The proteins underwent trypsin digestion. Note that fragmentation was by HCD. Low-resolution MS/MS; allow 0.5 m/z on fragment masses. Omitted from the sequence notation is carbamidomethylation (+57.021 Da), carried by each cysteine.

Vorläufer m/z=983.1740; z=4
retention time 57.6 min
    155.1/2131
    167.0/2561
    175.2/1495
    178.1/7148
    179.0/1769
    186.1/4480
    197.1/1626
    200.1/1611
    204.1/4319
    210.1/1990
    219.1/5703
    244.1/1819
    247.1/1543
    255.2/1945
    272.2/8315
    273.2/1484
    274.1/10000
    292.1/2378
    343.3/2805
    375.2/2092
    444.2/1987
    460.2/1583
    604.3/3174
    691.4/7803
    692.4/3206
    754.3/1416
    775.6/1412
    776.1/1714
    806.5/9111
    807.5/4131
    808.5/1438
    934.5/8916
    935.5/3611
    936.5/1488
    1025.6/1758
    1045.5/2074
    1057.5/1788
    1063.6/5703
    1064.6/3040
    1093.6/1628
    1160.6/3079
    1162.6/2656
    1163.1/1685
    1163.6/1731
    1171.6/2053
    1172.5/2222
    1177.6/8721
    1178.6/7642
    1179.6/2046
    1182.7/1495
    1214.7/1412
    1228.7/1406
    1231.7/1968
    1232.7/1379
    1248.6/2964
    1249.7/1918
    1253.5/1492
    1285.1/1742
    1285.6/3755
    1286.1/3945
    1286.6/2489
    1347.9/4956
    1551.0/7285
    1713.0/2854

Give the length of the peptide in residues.
33 residues long.

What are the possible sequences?
M(ox)VQEQCCHNQLEELHCATGINLANEQDSCTAPR
Estimated confidence: 0.99

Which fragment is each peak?
175.2 y1; 219.1 a2; 247.1 b2; 255.2 y2-NH3; 272.2 y2; 343.3 y3; 375.2 b3; 444.2 y4; 604.3 y5; 691.4 y6; 692.4 y6 iso1; 806.5 y7; 807.5 y7 iso1; 934.5 y8; 935.5 y8 iso1; 1045.5 y9-H2O; 1063.6 y9; 1064.6 y9 iso1; 1162.6 b19-H2O²⁺; 1171.6 b19²⁺; 1177.6 y10; 1178.6 y10 iso1; 1231.7 y11-NH3; 1232.7 y11-NH3 iso1; 1248.6 y11; 1249.7 y11 iso1; 1285.1 b21²⁺

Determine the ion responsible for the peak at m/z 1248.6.
The m/z 1248.6 peak is y11, meaning the last 11 residues (ANEQDSCTAPR), charge 1+.

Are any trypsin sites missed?
None.

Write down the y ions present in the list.
y1, y2, y3, y4, y5, y6, y7, y8, y9, y10 and y11.